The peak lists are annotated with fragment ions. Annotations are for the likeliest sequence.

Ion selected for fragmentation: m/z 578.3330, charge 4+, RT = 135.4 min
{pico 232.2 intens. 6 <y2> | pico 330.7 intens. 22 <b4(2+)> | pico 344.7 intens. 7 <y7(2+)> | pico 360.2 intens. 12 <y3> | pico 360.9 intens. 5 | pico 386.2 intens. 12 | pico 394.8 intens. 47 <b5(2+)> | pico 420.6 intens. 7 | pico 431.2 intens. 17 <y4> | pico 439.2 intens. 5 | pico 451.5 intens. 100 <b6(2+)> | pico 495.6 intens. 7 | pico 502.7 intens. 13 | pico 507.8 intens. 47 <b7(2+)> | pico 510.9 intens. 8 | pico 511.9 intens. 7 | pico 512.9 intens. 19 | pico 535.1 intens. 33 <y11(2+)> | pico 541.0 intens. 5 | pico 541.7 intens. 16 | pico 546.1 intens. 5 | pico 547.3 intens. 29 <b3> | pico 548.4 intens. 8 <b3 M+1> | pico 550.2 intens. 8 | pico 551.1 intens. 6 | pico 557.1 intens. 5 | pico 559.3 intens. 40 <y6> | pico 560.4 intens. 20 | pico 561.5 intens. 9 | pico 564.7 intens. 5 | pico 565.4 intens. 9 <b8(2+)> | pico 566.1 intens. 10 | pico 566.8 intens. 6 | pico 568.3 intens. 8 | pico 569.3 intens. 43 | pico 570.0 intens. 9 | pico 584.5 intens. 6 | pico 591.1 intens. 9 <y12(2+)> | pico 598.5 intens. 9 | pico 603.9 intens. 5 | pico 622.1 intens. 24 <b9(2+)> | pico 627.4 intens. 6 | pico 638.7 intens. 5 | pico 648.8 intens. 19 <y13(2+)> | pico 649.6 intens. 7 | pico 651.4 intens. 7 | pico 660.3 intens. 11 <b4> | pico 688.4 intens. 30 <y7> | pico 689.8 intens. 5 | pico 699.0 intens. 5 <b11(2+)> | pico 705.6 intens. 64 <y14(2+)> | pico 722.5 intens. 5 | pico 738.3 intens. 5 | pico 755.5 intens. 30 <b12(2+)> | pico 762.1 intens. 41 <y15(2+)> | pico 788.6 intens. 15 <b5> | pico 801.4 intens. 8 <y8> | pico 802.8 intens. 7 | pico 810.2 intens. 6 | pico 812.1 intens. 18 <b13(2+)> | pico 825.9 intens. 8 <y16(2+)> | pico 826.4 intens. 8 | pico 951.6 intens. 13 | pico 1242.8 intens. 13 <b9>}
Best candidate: (+304.21)-GANIQLLDLPGIIEGAAQGR (confident, 99%)
Modifications: a TMTpro tag on the N-terminus
Elemental formula: C95[13C]7H173N27[15N]2O31
Explained intensity: 67%
Bond coverage: 14 of 19
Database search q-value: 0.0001
Taxon: Mus musculus
Precursor neutral mass: 2309.303 Da
Order not shown by the fragments: G1-N3, P10-G11, G15-A16, G19-R20

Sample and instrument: The material is from Mus musculus. Experimental condition: material: retina; mixed conditions: nine mouse strains at 4, 12 and 18 months, both sexes, plus pooled carrier channel. The peptides result from digestion with trypsin. Measured on Orbitrap Eclipse (CID). Fragment m/z values are accurate only to about 0.5.